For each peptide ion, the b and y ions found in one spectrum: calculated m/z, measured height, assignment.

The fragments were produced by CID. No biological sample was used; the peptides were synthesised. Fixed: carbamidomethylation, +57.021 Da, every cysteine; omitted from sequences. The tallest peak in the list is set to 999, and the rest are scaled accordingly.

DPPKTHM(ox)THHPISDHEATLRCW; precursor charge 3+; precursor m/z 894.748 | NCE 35
403.7025 <30> y6^2+
634.3130 <59> y4
694.3248 <35> y11^2+
704.8431 <95> b12^2+
735.3607 <235> y5
742.8512 <528> y12^2+
748.3592 <959> b13^2+
805.8726 <565> b14^2+
806.3978 <565> y6
811.3806 <405> y13^2+
874.4021 <569> b15^2+
924.4244 <30> b8
930.4339 <143> y15^2+
935.4404 <84> y7
938.9234 <119> b16^2+
1003.9516 <64> y16^2+
1061.4833 <41> b9
1072.4811 <999> y17^2+
1072.4993 <999> y8
1123.0049 <258> y18^2+
1187.0524 <81> y19^2+
1187.5262 <585> y9
1235.5787 <161> y20^2+
1274.5582 <82> y10
1484.6951 <274> y12

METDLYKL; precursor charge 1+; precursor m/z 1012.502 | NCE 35
362.1380 <111> b3
423.2602 <255> y3
477.1650 <320> b4
536.3442 <216> y4
590.2490 <449> b5
651.3712 <100> y5
752.4189 <446> y6
753.3124 <999> b6
881.4073 <269> b7
881.4615 <269> y7

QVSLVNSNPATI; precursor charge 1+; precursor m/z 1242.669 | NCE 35
401.2395 <202> y4
428.2504 <17> b4
515.2824 <90> y5
527.3188 <64> b5
602.3144 <36> y6
641.3617 <113> b6
716.3574 <367> y7
728.3937 <133> b7
815.4258 <251> y8
842.4366 <911> b8
928.5098 <133> y9
939.4894 <80> b9
1010.5266 <369> b10
1015.5419 <383> y10
1111.5742 <999> b11
1114.6102 <27> y11

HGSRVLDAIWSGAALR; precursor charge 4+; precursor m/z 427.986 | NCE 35
175.1190 <72> y1
180.1237 <29> y3^2+
195.0876 <13> b2
215.6423 <105> y4^2+
244.1530 <194> y5^2+
255.8049 <23> b7^3+
269.1483 <5> b5^2+
279.4839 <18> b8^3+
282.1197 <32> b3
287.6690 <719> y6^2+
288.2030 <719> y2
317.1786 <27> b9^3+
325.6903 <24> b6^2+
359.2401 <460> y3
379.2051 <999> b10^3+
380.7086 <263> y7^2+
383.2037 <74> b7^2+
408.2158 <819> b11^3+
418.7223 <471> b8^2+
430.2773 <9> y4
437.2507 <14> y8^2+
438.2208 <22> b4
450.9019 <568> b13^3+
474.5810 <110> b14^3+
475.2643 <851> b9^2+
487.2987 <628> y5
505.6194 <9> y14^3+
512.2757 <150> b15^3+
524.6266 <7> y15^3+
537.2892 <18> b5
568.3040 <935> b10^2+
574.3307 <299> y6
611.8200 <434> b11^2+
640.3307 <349> b12^2+
675.8493 <127> b13^2+
711.3679 <4> b14^2+
714.4095 <2> y13^2+
757.9255 <12> y14^2+
760.4100 <12> y7
765.4002 <4> b7
786.4363 <5> y15^2+
836.4373 <9> b8
949.5214 <14> b9

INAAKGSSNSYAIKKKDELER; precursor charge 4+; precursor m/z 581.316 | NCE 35
175.1190 <38> y1
209.1264 <7> y3^2+
228.1343 <195> b2
263.8082 <9> y6^3+
278.1661 <1> b6^2+
299.1714 <89> b3
304.1616 <13> y2
306.5065 <2> y7^3+
349.2049 <10> y8^3+
365.1981 <50> b8^2+
370.2085 <47> b4
386.8995 <35> y9^3+
395.2087 <62> y6^2+
410.5786 <98> y10^3+
417.2456 <70> y3
422.2196 <20> b9^2+
459.2562 <144> y7^2+
464.9330 <193> y11^3+
465.7356 <216> b10^2+
469.2527 <18> b14^3+
498.3035 <35> b5
523.3036 <300> y8^2+
546.2882 <205> y4
554.6493 <313> b16^3+
560.9687 <215> y14^3+
592.9916 <102> b17^3+
608.9865 <225> y16^3+
615.3643 <581> y10^2+
636.0058 <85> b18^3+
639.3279 <187> b13^2+
642.3569 <19> b7
651.6848 <352> y17^3+
661.3151 <197> y5
673.7005 <27> b19^3+
696.8959 <253> y11^2+
703.3754 <844> b14^2+
716.7147 <248> b20^3+
729.3890 <70> b8
740.4119 <999> y12^2+
767.4229 <56> b15^2+
789.4101 <206> y6
797.4334 <132> y13^2+
831.4703 <10> b16^2+
840.9494 <125> y14^2+
843.4319 <37> b9
884.4654 <68> y15^2+
888.9838 <9> b17^2+
917.5051 <106> y7
930.4639 <101> b10
953.5051 <11> b18^2+
977.0236 <38> y17^2+
1010.0471 <16> b19^2+
1012.5422 <22> y18^2+
1045.6000 <29> y8
1093.5272 <8> b11
1158.6841 <3> y9
1164.5643 <17> b12
1229.7212 <1> y10
1277.6484 <6> b13

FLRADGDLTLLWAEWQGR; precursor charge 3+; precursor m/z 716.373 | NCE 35
232.1404 <223> y2
261.1598 <18> b2
302.1661 <15> b5^2+
338.1641 <12> y5^2+
360.1990 <286> y3
388.1903 <35> b7^2+
417.2609 <61> b3
444.7323 <28> b8^2+
466.7223 <227> y7^2+
488.2980 <56> b4
495.2562 <55> b9^2+
523.2643 <146> y8^2+
546.2783 <751> y4
551.7982 <450> b10^2+
579.8063 <97> y9^2+
603.3250 <165> b5
608.3402 <478> b11^2+
630.3302 <157> y10^2+
660.3464 <74> b6
675.3209 <780> y5
701.3799 <728> b12^2+
736.8984 <303> b13^2+
744.3857 <196> y12^2+
746.3580 <727> y6
775.3734 <34> b7
801.4197 <999> b14^2+
888.4574 <79> b8
932.4373 <703> y7
943.9790 <69> y16^2+
986.9995 <183> b17^2+
989.5051 <126> b9
1000.5211 <144> y17^2+
1045.5214 <232> y8
1102.5891 <238> b10
1158.6055 <26> y9
1215.6732 <182> b11
1259.6531 <4> y10
1372.7372 <2> y11
1401.7526 <19> b12
1472.7897 <5> b13
1601.8323 <3> b14

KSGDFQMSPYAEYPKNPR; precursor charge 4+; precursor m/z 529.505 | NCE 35
172.1080 <1> y4^3+
175.1190 <7> y1
216.1343 <23> b2
257.6584 <1> y4^2+
268.1292 <2> b5^2+
272.1717 <6> y2
273.1557 <3> b3
301.8276 <2> y7^3+
306.1848 <3> y5^2+
332.1585 <136> b6^2+
386.2146 <9> y3
387.7165 <28> y6^2+
388.1827 <47> b4
397.6787 <83> b7^2+
412.2120 <493> y10^3+
441.2227 <835> y11^3+
452.2378 <6> y7^2+
484.9029 <110> y12^3+
487.7563 <28> y8^2+
489.7211 <33> b9^2+
514.3096 <11> y4
527.5891 <1> y13^3+
535.2511 <85> b5
569.2880 <71> y9^2+
571.2527 <32> b10^2+
576.6119 <28> y14^3+
611.3624 <5> y5
614.9542 <11> y15^3+
615.2822 <7> b16^3+
617.8144 <999> y10^2+
647.6331 <5> b17^3+
661.3304 <582> y11^2+
662.9720 <199> y17^3+
663.3097 <199> b6
671.2926 <8> b12^2+
726.8506 <252> y12^2+
774.4257 <7> y6
790.8799 <2> y13^2+
794.3502 <74> b7
801.3506 <3> b14^2+
864.4141 <10> y14^2+
865.3981 <6> b15^2+
881.3822 <53> b8
903.4683 <1> y7
1137.5687 <1> y9

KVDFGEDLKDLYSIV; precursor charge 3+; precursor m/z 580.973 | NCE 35
228.1707 <3> b2
231.1703 <9> y2
274.1474 <2> b5^2+
318.2024 <8> y3
343.1976 <5> b3
396.1821 <1> b7^2+
419.2395 <1> y7^2+
452.7242 <7> b8^2+
481.2657 <24> y4
516.7717 <13> b9^2+
533.2950 <54> y9^2+
547.2875 <2> b5
574.2852 <5> b10^2+
594.3497 <1> y5
626.3270 <2> y11^2+
630.8271 <57> b11^2+
676.3301 <4> b6
699.8612 <14> y12^2+
709.3767 <4> y6
712.3588 <90> b12^2+
755.8748 <309> b13^2+
791.3570 <7> b7
806.9089 <1> y14^2+
812.4169 <999> b14^2+
837.4716 <4> y7
904.4411 <7> b8
950.5557 <1> y8
1032.5360 <1> b9
1398.7151 <1> y12

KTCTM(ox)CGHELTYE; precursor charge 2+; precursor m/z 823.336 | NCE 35
230.1499 <1> b2
311.1237 <74> y2
390.1806 <8> b3
396.1821 <1> y6^2+
412.1714 <45> y3
428.1615 <3> b7^2+
491.2282 <8> b4
496.6910 <56> b8^2+
525.2555 <50> y4
561.2123 <212> b9^2+
578.2259 <5> y9^2+
617.7543 <380> b10^2+
628.7498 <15> y10^2+
638.2637 <22> b5
654.2981 <94> y5
668.2781 <583> b11^2+
708.7651 <162> y11^2+
749.8098 <474> b12^2+
759.2889 <101> y12^2+
791.3570 <999> y6
798.2943 <25> b6
848.3785 <33> y7
855.3157 <26> b7
992.3747 <133> b8
1008.4091 <43> y8
1121.4172 <161> b9
1155.4446 <26> y9
1234.5013 <177> b10
1256.4922 <31> y10
1335.5490 <49> b11
1416.5228 <25> y11
1498.6123 <1> b12
1517.5706 <40> y12